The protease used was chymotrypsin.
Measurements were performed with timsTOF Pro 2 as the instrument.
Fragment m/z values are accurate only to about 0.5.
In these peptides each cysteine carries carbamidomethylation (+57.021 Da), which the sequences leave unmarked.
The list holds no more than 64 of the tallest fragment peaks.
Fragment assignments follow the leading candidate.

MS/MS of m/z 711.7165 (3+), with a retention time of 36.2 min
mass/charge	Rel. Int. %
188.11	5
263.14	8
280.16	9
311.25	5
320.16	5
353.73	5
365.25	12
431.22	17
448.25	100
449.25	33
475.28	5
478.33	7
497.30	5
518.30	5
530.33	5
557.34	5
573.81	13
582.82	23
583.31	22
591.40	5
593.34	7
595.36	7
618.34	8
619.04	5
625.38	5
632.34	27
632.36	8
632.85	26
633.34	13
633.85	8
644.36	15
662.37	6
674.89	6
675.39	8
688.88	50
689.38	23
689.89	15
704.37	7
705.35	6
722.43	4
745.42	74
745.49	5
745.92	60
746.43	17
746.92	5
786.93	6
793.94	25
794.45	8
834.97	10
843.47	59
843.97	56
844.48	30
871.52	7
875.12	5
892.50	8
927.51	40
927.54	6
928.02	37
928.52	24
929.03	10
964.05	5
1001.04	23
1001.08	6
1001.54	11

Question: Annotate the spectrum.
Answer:
280.16	y2 +FN
448.25	y4 +PA
644.36	y6 +PV
478.33	b4
593.34	b5 +D
353.73	b6^2+ +L
518.30	b10^2+
582.82	b11^2+ +E
632.34	b12^2+ +V
688.88	b13^2+ +I
745.42	b14^2+ +L
793.94	b15^2+ +P
843.47	b16^2+ +V
927.51	b18^2+ +PA
1001.04	b19^2+ +F
263.14	y2-NH3
431.22	y4-NH3
530.33	y5-NH3
573.81	b11-H2O^2+
449.25	y4 isotope

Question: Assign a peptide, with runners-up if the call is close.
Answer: RHIADLAGNSEVILPVPAFN
Confidence in the match: high

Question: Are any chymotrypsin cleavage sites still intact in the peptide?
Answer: Missed after L6 and F19; count 2.

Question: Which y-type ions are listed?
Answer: y2, y4 and y6.